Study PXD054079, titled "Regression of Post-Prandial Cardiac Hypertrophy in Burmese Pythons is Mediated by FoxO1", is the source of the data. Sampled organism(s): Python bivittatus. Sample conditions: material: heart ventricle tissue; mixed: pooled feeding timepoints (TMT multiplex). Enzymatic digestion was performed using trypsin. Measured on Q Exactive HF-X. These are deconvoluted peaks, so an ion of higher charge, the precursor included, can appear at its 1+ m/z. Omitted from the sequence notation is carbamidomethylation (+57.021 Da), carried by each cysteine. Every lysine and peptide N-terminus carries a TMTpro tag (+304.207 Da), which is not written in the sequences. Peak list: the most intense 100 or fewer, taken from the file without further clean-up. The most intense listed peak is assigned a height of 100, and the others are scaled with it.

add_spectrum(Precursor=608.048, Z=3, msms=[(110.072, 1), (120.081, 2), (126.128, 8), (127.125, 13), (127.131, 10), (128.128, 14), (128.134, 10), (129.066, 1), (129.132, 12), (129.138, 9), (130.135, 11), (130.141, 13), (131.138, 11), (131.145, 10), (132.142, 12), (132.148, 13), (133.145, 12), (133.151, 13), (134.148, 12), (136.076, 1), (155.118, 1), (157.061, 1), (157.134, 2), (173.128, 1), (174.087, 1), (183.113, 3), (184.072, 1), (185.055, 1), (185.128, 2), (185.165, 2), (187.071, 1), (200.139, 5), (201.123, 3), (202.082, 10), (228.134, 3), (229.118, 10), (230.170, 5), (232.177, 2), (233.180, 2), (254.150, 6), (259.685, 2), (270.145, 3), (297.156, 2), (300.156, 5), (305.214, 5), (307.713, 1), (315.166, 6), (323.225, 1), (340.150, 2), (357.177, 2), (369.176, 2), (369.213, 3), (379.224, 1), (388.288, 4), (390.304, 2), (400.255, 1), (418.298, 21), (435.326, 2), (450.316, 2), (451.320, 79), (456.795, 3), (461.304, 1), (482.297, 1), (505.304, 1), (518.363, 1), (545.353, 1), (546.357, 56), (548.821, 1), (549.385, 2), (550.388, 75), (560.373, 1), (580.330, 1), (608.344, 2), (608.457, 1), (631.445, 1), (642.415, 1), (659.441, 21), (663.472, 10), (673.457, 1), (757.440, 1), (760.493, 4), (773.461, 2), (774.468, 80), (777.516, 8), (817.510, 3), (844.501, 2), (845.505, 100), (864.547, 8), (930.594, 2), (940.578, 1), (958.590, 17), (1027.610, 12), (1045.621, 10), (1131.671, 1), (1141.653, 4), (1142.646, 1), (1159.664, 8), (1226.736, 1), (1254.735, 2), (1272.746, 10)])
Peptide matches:
#1 LQLDALSNLVK (prob. 99%)
Formula: C70[13C]14H146N16[15N]4O23
Monoisotopic mass: 1821.1221 Da
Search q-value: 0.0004
Protein match: Unconventional myosin-XVIIIb (MYO18B, A0A9F3QTZ1)
Position in protein: 774-784
Protein's organism: Python bivittatus
Precursor neutral mass: 1821.122 Da
Stretches of unproven order: none
Matched peaks: y1 = 451.320, y2 = 550.388, y3 = 663.472, y4 = 777.516, y5 = 864.547, b1 = 418.298, b2 = 546.357, b3 = 659.441, b4 = 774.468, b5 = 845.505, b6 = 958.590, b7 = 1045.621, b8 = 1159.664, b9 = 1272.746, y4-NH3 = 760.493, b3-NH3 = 642.415, b4-NH3 = 757.440, b6-H2O = 940.578, b7-H2O = 1027.610, b8-H2O = 1141.653, b9-H2O = 1254.735, a1 = 390.304, a2 = 518.363, a3 = 631.445, a5 = 817.510, a6 = 930.594, a8 = 1131.671, int AL-CO = 157.134, int LS-CO = 173.128, int SN-CO = 174.087, int LS-H2O = 183.113, int SN-H2O = 184.072, int AL = 185.128, int DA = 187.071, int NL-CO = 200.139, int LS = 201.123, int SN = 202.082, int NL = 228.134, int LD = 229.118, int LSN-H2O = 297.156, int LDA = 300.156, int LSN = 315.166, int QLD = 357.177, cleaved tag = 305.214, reporter = 126.128, reporter = 127.125, reporter = 127.131, reporter = 128.128, reporter = 128.134, reporter = 129.132, reporter = 129.138, reporter = 130.135, reporter = 130.141, reporter = 131.138, reporter = 131.145, reporter = 132.142, reporter = 132.148, reporter = 133.145, reporter = 133.151, reporter = 134.148, b8-H2O iso1 = 1142.646